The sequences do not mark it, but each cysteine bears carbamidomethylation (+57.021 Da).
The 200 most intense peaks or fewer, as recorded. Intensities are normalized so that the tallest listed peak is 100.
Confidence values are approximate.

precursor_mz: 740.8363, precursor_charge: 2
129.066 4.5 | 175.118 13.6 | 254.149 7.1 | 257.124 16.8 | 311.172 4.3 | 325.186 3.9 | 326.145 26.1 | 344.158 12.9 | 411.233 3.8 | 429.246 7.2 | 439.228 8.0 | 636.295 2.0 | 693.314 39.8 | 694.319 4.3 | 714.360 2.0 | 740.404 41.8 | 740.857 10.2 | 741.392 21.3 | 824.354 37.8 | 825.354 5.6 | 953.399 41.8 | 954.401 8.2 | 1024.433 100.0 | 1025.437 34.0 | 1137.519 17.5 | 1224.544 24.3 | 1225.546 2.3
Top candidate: AGQSIAEMGSTGTDR, high, 99%
PTMs: none
Formula: C57H97N19O25S
Theoretical neutral mass: 1479.6624 Da
Mass error: -2.9 ppm
Matched intensity: 80%
Bonds covered: 9 of 14
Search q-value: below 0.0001
From protein: Metallopeptidase, M23B subfamily (PP_1622, Q88ME9)
Protein positions: 225-239
Observed mass: 1479.658 Da
Order taken from the database: A1-G2, S10-D14
Annotated peaks: 129.066: b2 | 175.118: y1 | 257.124: b3 | 326.145: b4-H2O | 344.158: b4 | 439.228: b5-H2O | 636.295: y6 | 693.314: y7 | 694.319: y7 isotope | 824.354: y8 | 825.354: y8 isotope | 953.399: y9 | 954.401: y9 isotope | 1024.433: y10 | 1025.437: y10 isotope | 1137.519: y11 | 1224.544: y12 | 1225.546: y12 isotope

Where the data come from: Organism: Pseudomonas putida KT2440. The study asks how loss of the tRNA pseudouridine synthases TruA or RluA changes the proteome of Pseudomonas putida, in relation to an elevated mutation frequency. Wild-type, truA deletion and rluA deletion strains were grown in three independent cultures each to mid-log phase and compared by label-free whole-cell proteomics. The protease used was trypsin. The instrument used was LTQ Orbitrap XL.